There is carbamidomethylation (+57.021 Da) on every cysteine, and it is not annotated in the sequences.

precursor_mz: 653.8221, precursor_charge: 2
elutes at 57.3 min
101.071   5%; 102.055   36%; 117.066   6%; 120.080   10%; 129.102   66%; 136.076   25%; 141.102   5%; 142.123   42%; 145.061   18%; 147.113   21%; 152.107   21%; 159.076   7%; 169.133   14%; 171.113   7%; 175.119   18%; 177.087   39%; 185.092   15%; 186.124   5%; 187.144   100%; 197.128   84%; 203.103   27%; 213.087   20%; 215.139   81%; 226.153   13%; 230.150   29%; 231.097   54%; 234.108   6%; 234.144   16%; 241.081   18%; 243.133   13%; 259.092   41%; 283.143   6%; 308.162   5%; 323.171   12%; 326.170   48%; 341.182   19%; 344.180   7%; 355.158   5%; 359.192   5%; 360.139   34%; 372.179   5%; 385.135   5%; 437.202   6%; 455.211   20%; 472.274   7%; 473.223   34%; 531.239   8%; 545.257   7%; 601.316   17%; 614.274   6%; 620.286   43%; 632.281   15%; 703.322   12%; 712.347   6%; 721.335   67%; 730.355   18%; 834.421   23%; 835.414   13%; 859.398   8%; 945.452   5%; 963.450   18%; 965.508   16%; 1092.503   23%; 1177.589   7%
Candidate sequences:
1. LTEEITKEEGSA - firm, 99%
Mods: none
Calculated monoisotopic mass: 1305.6300 Da
Intensity explained: 68%
Bonds covered: 7 of 11
Residues the ladder does not order: L1-T2, K7-E9, S11-A12
Fragment ions: 177.087: y2+; 234.108: y3+; 620.286: y6+; 721.335: y7+; 834.421: y8+; 963.450: y9+; 1092.503: y10+; 215.139: b2+; 344.180: b3+; 473.223: b4+; 159.076: y2-H2O+; 703.322: y7-H2O+; 945.452: y9-H2O+; 197.128: b2-H2O+; 326.170: b3-H2O+; 455.211: b4-H2O+; 187.144: a2+; 117.066: GS-CO internal; 145.061: GS internal; 203.103: TE-CO internal; 213.087: TE-H2O internal; 230.150: TK internal; 231.097: TE internal; 241.081: EE-H2O internal; 243.133: EI internal; 259.092: EE internal; 341.182: TKE-H2O internal; 359.192: TKE internal; 360.139: TEE internal; 472.274: EITK internal; 102.055: immonium E

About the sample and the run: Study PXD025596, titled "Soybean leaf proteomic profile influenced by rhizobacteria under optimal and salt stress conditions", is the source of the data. Sample source (organism): Glycine max. Recorded for this sample: material: leaf; setting: growth chamber, vermiculite; time: 28 days after planting. Proteins were digested with trypsin. Acquired on Q Exactive HF.